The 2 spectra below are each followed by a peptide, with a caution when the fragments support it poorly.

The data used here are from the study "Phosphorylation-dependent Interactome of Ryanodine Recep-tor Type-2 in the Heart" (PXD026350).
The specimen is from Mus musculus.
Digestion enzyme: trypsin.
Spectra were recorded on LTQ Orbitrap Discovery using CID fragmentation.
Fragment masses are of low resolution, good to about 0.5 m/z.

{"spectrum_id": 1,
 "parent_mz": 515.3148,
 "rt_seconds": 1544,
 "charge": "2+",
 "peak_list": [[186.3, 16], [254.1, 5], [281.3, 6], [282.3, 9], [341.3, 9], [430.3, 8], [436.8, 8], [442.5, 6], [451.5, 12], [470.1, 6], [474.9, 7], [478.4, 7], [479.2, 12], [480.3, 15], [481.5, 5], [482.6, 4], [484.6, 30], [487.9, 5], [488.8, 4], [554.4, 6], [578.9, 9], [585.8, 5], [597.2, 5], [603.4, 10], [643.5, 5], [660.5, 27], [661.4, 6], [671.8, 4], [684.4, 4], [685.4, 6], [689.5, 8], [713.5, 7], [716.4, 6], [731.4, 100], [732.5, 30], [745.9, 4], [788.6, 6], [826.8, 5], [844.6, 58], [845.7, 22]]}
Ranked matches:
1) (+57.02)-KLAYRPPK 0.80
2) K(+57.02)LAYRPPK 0.05
The peaks do not settle the modification site.
From protein: Cytochrome c1, heme protein, mitochondrial (Cyc1, Q9D0M3); Location: 318-325; Species: Mus musculus
Annotation (first sequence):
186.3  b1
281.3  b2-H2O
282.3  b2-NH3
341.3  y3
480.3  y4-NH3
481.5  y4-NH3 isotope
643.5  y5-NH3
660.5  y5
661.4  y5 isotope
689.5  b5
713.5  y6-H2O
731.4  y6
732.5  y6 isotope
844.6  y7
845.7  y7 isotope

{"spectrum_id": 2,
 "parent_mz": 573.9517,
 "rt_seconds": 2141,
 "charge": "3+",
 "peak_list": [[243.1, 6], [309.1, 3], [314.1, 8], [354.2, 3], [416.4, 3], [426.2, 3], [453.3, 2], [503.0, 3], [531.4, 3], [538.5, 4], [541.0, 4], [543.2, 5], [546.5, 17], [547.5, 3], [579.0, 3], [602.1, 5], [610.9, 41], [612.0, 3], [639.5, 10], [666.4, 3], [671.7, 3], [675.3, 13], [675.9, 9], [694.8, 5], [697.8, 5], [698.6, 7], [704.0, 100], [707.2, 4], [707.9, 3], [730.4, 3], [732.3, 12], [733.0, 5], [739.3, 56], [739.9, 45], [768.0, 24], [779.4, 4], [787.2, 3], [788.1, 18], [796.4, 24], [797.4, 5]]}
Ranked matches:
1) (+57.02)-ANAGEESVM(+15.99)NLDKLR 0.80
Annotation:
243.1  b2
314.1  b3
354.2  b4-NH3
416.4  y3
453.3  y7++
503.0  y8++
546.5  y9++
610.9  y10++
675.3  y11++
704.0  y12++
739.3  y13++
796.4  y14++